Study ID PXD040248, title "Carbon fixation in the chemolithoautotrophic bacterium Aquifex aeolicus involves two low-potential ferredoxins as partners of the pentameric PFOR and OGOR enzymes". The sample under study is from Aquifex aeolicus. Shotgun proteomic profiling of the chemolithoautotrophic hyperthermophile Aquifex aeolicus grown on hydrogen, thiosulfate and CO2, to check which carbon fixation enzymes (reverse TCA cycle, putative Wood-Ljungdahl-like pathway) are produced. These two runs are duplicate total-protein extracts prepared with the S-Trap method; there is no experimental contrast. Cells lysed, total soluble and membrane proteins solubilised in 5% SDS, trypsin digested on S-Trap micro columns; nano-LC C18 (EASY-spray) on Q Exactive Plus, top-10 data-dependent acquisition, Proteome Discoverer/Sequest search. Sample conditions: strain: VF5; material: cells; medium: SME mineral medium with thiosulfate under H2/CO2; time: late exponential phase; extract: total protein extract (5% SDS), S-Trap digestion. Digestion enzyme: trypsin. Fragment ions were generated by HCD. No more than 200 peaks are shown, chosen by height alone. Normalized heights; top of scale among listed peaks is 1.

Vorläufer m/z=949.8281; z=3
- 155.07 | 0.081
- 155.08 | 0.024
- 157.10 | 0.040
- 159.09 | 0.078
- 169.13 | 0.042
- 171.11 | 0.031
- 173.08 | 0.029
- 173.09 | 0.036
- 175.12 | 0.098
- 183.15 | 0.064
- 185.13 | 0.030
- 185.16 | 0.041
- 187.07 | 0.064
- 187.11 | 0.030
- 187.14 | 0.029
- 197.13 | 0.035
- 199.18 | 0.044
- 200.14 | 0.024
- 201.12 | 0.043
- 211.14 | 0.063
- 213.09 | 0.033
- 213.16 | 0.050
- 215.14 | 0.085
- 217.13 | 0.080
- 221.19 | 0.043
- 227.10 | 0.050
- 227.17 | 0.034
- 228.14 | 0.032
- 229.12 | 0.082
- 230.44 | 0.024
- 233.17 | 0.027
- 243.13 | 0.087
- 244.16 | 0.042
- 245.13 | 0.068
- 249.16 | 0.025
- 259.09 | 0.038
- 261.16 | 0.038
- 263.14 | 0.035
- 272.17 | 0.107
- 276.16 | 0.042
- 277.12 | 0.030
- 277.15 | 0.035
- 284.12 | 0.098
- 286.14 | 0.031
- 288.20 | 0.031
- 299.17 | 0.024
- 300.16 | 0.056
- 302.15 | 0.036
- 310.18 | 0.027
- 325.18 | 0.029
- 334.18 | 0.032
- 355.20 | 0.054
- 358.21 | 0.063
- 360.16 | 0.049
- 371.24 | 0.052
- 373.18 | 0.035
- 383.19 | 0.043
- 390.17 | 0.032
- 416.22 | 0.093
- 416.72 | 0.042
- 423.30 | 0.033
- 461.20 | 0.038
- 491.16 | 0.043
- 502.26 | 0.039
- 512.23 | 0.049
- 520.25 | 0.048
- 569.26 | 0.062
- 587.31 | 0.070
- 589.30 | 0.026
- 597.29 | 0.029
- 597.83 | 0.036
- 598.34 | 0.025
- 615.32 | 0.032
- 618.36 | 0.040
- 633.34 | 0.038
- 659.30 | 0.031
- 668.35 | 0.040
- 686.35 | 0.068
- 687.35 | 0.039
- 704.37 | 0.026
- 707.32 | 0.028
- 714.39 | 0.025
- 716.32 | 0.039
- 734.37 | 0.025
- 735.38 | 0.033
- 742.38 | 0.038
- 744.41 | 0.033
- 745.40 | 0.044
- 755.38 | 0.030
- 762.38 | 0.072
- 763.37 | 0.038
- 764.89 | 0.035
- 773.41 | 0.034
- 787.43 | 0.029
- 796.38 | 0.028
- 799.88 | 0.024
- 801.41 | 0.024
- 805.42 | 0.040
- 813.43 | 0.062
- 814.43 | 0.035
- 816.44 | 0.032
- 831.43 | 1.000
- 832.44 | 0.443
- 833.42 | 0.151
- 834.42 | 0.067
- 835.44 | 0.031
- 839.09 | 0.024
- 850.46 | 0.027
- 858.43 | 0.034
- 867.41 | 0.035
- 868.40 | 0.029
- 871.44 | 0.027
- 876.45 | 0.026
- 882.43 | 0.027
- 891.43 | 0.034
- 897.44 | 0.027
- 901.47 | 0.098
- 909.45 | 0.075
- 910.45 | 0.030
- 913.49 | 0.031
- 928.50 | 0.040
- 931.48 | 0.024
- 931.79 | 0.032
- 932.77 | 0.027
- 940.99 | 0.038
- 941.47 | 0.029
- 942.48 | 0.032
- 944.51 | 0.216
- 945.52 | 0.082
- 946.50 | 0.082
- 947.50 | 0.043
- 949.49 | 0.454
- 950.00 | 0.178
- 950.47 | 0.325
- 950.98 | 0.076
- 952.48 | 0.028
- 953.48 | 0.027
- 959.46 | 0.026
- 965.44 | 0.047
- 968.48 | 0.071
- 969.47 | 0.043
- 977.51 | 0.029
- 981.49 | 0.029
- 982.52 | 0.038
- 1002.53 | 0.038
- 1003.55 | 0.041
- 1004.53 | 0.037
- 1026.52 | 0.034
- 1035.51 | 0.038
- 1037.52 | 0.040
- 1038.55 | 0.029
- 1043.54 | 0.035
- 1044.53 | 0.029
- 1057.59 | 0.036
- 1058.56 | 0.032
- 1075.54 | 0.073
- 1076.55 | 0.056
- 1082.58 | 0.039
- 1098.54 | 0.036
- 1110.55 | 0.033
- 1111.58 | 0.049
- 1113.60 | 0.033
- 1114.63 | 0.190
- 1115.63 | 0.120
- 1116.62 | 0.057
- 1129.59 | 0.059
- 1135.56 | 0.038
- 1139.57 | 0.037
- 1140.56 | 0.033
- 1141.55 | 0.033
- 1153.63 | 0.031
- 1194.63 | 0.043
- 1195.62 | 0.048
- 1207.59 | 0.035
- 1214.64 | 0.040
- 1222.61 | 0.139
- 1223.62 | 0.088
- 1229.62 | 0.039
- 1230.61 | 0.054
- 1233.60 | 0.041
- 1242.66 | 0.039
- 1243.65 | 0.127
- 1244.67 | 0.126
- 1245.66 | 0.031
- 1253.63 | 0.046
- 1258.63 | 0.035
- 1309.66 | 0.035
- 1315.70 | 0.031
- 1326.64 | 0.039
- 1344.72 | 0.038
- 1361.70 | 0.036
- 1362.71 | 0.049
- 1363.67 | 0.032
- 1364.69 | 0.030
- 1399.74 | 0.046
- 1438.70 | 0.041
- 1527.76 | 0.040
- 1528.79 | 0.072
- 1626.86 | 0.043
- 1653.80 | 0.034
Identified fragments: 175.12 [y1+ +R], 272.17 [y2+ +P], 371.24 [y3+ +V], 587.31 [y5+ +SE], 734.37 [y6+ +F], 831.43 [y7+ +P], 416.22 [y7++], 944.51 [y8+ +L], 1057.59 [y9+ +L], 1114.63 [y10+ +G], 1243.65 [y11+ +E], 1399.74 [y13+ +GV], 1528.79 [y14+ +E], 764.89 [y14++], 813.43 [y15++ +P], 243.13 [b2+ +EL], 615.32 [b6+], 686.35 [b7+ +A], 833.42 [b8+ +F], 946.50 [b9+ +L], 1075.54 [b10+ +E], 1222.61 [b11+ +F], 942.48 [y17-H2O++], 1258.63 [y23-H2O++], 597.29 [b6-H2O+], 668.35 [b7-H2O+], 928.50 [b9-H2O+], 215.14 [a2+], 805.42 [a8+], 157.10 [internal GV], 169.13 [internal VP-CO], 171.11 [internal GL], 183.15 [internal LP-CO], 185.13 [internal LA], 187.07 [internal EG], 197.13 [internal VP], 199.18 [internal LL-CO], 201.12 [internal VE-CO], 211.14 [internal LP], 217.13 [internal PF-CO], 227.10 [internal PE], 227.17 [internal LL], 229.12 [internal VE], 233.17 [internal FL-CO], 245.13 [internal PF], 261.16 [internal FL], 277.12 [internal EF], 284.12 [internal PEG], 286.14 [internal EGV], 300.16 [internal EGL], 302.15 [internal PFG], 358.21 [internal LPF], 373.18 [internal APFG], 383.19 [internal PEGV], 461.20 [internal PFSE], 520.25 [internal PFGAF], 569.26 [internal PEGVEG], 633.34 [internal PFGAFL], 416.72 [y7++ iso1], 687.35 [b7+ iso1], 832.44 [y7+ iso1], 834.42 [b8+ iso1], 945.52 [y8+ iso1], 947.50 [b9+ iso1], 1076.55 [b10+ iso1], 1115.63 [y10+ iso1], 1223.62 [b11+ iso1]
Matches:
* ELAPFGAFLEFPEGVEGLLPFSEVPR 98%
Modified residues: none
Calculated monoisotopic mass: 2846.4531 Da
Intensity explained: 49%
Bond coverage: 19 of 25
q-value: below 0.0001
Source protein: Small ribosomal subunit protein bS1 (rpsA, O67462)
Protein's organism: Aquifex aeolicus
Measured neutral mass: 2846.462 Da
Order not shown by the fragments: E1-L2, A3-G6, G14-V15, S22-E23